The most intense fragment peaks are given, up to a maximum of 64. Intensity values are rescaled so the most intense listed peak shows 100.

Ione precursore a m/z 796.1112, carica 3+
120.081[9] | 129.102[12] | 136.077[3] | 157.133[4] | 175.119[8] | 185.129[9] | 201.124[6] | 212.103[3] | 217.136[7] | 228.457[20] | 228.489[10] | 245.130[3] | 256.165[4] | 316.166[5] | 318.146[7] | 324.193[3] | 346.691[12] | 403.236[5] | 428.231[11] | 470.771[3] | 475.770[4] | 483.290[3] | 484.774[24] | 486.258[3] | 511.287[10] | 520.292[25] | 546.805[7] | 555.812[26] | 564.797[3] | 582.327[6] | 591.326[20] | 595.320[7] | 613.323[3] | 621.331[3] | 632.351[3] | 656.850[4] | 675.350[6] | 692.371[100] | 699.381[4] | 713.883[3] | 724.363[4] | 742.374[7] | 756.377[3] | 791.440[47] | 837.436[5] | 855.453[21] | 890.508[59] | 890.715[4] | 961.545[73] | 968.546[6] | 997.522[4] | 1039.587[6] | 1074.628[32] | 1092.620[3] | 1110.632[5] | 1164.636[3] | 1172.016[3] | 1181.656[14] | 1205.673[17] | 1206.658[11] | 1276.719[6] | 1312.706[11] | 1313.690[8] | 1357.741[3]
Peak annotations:
mz,ion
175.119,y1 +R
595.320,y5
692.371,y6 +P
346.691,y6++
791.440,y7 +V
890.508,y8 +V
961.545,y9 +A
1074.628,y10 +I
1205.673,y11 +M
1276.719,y12 +A
486.258,b4
742.374,b8
855.453,b9 +L
428.231,b9++
968.546,b10 +L
484.774,b10++
1039.587,b11 +A
520.292,b11++
1110.632,b12 +A
555.812,b12++
1181.656,b13 +A
591.326,b13++
1312.706,b14 +M
656.850,b14++
675.350,y6-NH3
724.363,b8-H2O
837.436,b9-H2O
475.770,b10-H2O++
511.287,b11-H2O++
1092.620,b12-H2O
546.805,b12-H2O++
1164.636,b13-NH3
582.327,b13-H2O++
157.133,int LA-CO
185.129,int LA
201.124,int IS
217.136,int MI-CO
245.130,int MI
256.165,int LAA
316.166,int AMI
318.146,int PGY
136.077,imm(Y)
Match: ELKDAGAGLLAAAMIAVVPGYISR (99%)
Formula: C107H180N28O31S
Theoretical neutral mass: 2385.3090 Da
Error: +1.2 ppm
Intensity explained: 84%
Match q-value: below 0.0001
Species: Homo sapiens
Neutral mass: 2385.312 Da
Order taken from the database: E1-D4, A5-G8, G20-S23

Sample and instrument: Sample: Homo sapiens. Sample conditions: strain: HEK-293T; material: nuclear extract; extract: mNeonGreen-Trap immunoprecipitation. The digesting enzyme was trypsin. Instrument used: Orbitrap Exploris 480. Fragmentation used: HCD.